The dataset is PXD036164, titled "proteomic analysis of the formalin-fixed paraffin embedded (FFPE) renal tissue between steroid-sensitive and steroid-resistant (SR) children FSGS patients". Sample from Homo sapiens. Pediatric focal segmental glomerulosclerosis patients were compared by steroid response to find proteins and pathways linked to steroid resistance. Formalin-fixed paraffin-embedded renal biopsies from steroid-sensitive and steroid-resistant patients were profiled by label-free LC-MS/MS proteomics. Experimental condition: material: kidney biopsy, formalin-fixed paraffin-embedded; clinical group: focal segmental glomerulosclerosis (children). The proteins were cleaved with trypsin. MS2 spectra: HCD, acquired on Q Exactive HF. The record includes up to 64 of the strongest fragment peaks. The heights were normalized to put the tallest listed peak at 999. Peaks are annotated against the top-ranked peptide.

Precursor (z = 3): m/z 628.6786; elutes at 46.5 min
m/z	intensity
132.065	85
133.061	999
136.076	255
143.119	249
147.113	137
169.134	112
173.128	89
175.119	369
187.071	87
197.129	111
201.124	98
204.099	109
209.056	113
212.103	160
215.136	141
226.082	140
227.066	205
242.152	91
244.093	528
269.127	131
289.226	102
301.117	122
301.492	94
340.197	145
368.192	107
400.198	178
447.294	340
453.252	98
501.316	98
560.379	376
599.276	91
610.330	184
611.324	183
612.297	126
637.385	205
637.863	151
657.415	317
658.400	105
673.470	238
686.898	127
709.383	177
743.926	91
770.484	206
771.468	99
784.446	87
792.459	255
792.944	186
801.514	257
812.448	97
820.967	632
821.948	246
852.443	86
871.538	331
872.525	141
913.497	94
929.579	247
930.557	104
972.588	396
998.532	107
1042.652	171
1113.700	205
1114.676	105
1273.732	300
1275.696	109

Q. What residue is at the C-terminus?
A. Lysine, i.e. K.

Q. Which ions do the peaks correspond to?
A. 147.11: y1 +K, 289.23: y2 +K[Methyl], 447.29: y4 +GT, 560.38: y5 +L, 673.47: y6 +I, 801.51: y7 +Q, 929.58: y8 +Q, 1042.65: y9 +L, 1113.70: y10 +A, 1273.73: y11 +C[Carbamidomethyl], 686.90: y12^2 +V, 743.93: y13^2 +N, 792.46: y14^2 +P, 820.97: y15^2 +G, 244.09: b2 +DQ, 301.12: b3 +G, 812.45: y15-17^2, 226.08: b2-18, 227.07: b2-17, 269.13: int. GPN, 368.19: int. GPNV

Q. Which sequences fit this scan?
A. DQGPNVC[Carbamidomethyl]ALQQILGTK[Methyl]K, 0.85; DQGPNVC[Carbamidomethyl]ALQQILGTKK[Methyl], 0.05
The site of the modification is ambiguous.

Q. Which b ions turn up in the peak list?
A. b2 and b3.

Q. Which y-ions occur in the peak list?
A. y1, y2, y4, y5, y6, y7, y8, y9, y10, y11, y12, y13, y14 and y15.

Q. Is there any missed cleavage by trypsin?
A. Zero missed sites.